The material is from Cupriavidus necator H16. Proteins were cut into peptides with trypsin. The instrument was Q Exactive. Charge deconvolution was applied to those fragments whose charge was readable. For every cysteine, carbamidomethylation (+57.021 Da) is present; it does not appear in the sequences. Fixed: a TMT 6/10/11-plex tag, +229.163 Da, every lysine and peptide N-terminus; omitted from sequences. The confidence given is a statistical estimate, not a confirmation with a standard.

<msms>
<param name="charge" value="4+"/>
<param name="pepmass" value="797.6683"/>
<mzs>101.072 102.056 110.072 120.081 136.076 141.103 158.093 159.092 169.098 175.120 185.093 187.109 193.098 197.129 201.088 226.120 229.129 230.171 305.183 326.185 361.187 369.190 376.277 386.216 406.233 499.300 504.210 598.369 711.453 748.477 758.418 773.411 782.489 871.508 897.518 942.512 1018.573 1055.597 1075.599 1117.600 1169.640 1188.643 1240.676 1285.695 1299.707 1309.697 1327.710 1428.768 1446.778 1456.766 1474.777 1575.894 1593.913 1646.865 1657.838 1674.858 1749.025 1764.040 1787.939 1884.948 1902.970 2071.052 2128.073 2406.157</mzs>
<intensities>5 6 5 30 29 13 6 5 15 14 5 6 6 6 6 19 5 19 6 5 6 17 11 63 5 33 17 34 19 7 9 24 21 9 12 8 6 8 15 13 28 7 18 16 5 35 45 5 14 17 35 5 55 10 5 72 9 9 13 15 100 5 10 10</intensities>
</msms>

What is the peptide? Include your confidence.
RGHNFTLNASFAEIDPAGYDALVIPGGR (prob. 0.99)

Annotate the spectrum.
E immonium 102.056
H immonium 110.072
F immonium 120.081
Y immonium 136.076
int(PA-CO) 141.103
y1-NH3 158.093
int(PA) 169.098
y1 175.120
int(AE) 201.088
int(PAG) 226.120
intact tag 230.171
y4-NH3 369.190
y4 386.216
y5 499.300
int(PAGYD) 504.210
y6 598.369
y7 711.453
b12 2+ 773.411
y8 782.489
y9 897.518
b6 942.512
b7 1055.597
y11 1117.600
b8 1169.640
y12 1188.643
b9 1240.676
y13 1285.695
a10 1299.707
b10-H2O 1309.697
b10 1327.710
a11 1446.778
b11-H2O 1456.766
b11 1474.777
a13 1646.865
b13-NH3 1657.838
b13 1674.858
b14 1787.939
b15-H2O 1884.948
b15 1902.970
b17 2071.052
b18 2128.073
b20 2406.157

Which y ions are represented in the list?
y1, y4, y5, y6, y7, y8, y9, y11, y12 and y13.

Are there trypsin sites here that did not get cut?
After R1; 1 in total.

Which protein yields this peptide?
DJ-1/PfpI family protein (thiJ, Q0KEM7), residues 62 to 89.

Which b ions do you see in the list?
b6, b7, b8, b9, b10, b11, b12, b13, b14, b15, b17, b18 and b20.